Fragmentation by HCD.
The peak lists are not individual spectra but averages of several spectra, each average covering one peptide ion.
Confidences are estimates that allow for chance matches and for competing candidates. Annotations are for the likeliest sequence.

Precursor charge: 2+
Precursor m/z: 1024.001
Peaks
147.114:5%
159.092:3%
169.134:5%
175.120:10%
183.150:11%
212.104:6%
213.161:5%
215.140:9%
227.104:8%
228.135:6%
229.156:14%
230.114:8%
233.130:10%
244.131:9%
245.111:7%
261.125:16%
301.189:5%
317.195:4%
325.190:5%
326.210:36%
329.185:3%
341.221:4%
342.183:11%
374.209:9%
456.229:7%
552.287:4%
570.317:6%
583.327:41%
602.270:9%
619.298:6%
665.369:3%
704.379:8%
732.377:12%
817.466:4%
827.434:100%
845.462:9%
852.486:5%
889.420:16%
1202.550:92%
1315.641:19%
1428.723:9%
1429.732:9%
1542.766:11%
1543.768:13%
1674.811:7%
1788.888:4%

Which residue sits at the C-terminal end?
R, that is, arginine.

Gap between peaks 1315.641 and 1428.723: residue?
The residue mass of leucine or isoleucine (L/I) is 113.084, which matches the gap of 113.082.

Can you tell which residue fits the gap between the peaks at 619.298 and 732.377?
The peaks are 113.079 apart, matching leucine or isoleucine (L/I) with residue mass 113.084.

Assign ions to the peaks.
175.120 y1 +R, 317.195 y3 +AA, 889.420 y7, 1202.550 y10 +PTD, 1315.641 y11 +I, 1428.723 y12 +L, 1542.766 y13 +N, 261.125 b2 +YP, 374.209 b3 +L, 619.298 b5 +MN, 732.377 b6 +L, 845.462 b7 +I, 602.270 b5-NH3, 233.130 a2, 704.379 a6, 817.466 a7, 228.135 int. NL, 341.221 int. NLI, 342.183 int. PLM, 456.229 int. PLMN, 159.092 immonium W, 1429.732 y12 13C, 1543.768 y13 13C

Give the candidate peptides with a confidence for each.
YPLMNLIPTDWQEEAAR, almost certain, 99%

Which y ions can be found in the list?
y1, y3, y7, y10, y11, y12 and y13.

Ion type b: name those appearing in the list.
b2, b3, b5, b6 and b7.

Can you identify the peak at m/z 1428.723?
m/z 1428.723 is assigned as y12, that is, the last 12 residues (LIPTDWQEEAAR), charge 1+.